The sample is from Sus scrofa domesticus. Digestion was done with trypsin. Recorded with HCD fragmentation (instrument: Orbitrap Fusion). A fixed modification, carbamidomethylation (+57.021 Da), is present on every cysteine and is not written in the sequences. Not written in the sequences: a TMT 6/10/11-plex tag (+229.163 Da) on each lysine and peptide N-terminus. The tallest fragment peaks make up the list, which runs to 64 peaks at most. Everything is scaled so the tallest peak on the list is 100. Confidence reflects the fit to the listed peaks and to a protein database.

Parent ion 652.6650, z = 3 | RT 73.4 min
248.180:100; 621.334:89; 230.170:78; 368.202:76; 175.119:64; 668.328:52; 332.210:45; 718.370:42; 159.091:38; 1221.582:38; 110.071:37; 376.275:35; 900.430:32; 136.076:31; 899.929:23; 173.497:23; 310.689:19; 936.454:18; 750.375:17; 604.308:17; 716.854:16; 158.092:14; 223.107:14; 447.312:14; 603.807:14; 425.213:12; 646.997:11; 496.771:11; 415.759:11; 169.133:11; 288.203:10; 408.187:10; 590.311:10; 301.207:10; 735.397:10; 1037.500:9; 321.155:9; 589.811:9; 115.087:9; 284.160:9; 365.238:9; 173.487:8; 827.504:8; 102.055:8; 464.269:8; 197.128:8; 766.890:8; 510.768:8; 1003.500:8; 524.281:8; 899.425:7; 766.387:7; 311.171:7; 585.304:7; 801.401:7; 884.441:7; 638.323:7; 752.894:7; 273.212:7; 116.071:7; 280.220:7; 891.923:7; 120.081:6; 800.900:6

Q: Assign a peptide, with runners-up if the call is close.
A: AYRDPSTWEPVSYR
ID confidence: 0.99

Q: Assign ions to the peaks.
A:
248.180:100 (?); 621.334:89 (y5); 230.170:78 (whole tag); 368.202:76 (b4^2); 175.119:64 (y1); 668.328:52 (b9^2); 332.210:45 (?); 718.370:42 (b4-NH3); 159.091:38 (immonium W); 1221.582:38 (y10); 110.071:37 (?); 376.275:35 (?); 900.430:32 (?); 136.076:31 (immonium Y); 899.929:23 (?); 173.497:23 (?); 310.689:19 (b3^2); 936.454:18 (y7); 750.375:17 (y6); 604.308:17 (y5-NH3); 716.854:16 (b10^2); 158.092:14 (y1-NH3); 223.107:14 (?); 447.312:14 (?); 603.807:14 (b8^2); 425.213:12 (y3); 646.997:11 (?); 496.771:11 (?); 415.759:11 (?); 169.133:11 (int PV-CO); 288.203:10 (?); 408.187:10 (y3-NH3); 590.311:10 (?); 301.207:10 (b1); 735.397:10 (b4); 1037.500:9 (y8); 321.155:9 (y2-NH3); 589.811:9 (?); 115.087:9 (?); 284.160:9 (int PVS); 365.238:9 (?); 173.487:8 (?); 827.504:8 (?); 102.055:8 (immonium E); 464.269:8 (b2); 197.128:8 (int PV); 766.890:8 (b11^2 13C); 510.768:8 (b7^2); 1003.500:8 (b7-NH3); 524.281:8 (y4); 899.425:7 (?); 766.387:7 (b11^2); 311.171:7 (y5^2); 585.304:7 (?); 801.401:7 (b12-H2O^2 13C); 884.441:7 (?); 638.323:7 (?); 752.894:7 (?); 273.212:7 (a1); 116.071:7 (?); 280.220:7 (?); 891.923:7 (?); 120.081:6 (?); 800.900:6 (b12-H2O^2)

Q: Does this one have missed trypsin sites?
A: 1: after R3.

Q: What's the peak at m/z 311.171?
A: m/z 311.171 represents y5^2, namely the last 5 residues (PVSYR), charge 2+.

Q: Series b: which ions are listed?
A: b1, b2, b3, b4, b7, b8, b9, b10 and b11.